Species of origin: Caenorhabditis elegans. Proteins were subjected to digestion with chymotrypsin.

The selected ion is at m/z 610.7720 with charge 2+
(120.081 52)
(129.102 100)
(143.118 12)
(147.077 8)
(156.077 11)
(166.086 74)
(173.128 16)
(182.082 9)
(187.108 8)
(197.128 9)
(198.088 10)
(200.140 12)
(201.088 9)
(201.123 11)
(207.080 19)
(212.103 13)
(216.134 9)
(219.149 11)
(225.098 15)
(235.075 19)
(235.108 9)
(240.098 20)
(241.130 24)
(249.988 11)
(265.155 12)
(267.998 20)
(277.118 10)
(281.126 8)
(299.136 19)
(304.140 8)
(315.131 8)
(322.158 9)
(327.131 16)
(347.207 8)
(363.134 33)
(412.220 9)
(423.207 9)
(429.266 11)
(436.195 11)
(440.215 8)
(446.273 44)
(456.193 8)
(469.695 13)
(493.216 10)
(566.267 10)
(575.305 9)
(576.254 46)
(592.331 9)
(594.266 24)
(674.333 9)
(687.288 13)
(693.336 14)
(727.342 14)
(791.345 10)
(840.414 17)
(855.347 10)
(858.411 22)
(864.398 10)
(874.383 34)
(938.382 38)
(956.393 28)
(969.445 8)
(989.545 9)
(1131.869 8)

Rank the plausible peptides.
M[+15.9949]SQPSHGGGTVF
Assignment confidence: almost certain, 99%

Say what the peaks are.
166.086 → y1
265.155 → y2
674.333 → y7
858.411 → y9
235.075 → b2
363.134 → b3
855.347 → b9
956.393 → b10
969.445 → y10-17
299.136 → b3-64
791.345 → b9-64
938.382 → b10-18
469.695 → b10-18^2+
207.080 → a2
436.195 → int(PSHGG)
493.216 → int(PSHGGG)
120.081 → Imm-F

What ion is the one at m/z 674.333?
m/z 674.333 is y7: the last 7 residues (HGGGTVF), charge 1+.

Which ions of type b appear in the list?
b2, b3, b9 and b10.

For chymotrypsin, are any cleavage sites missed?
None.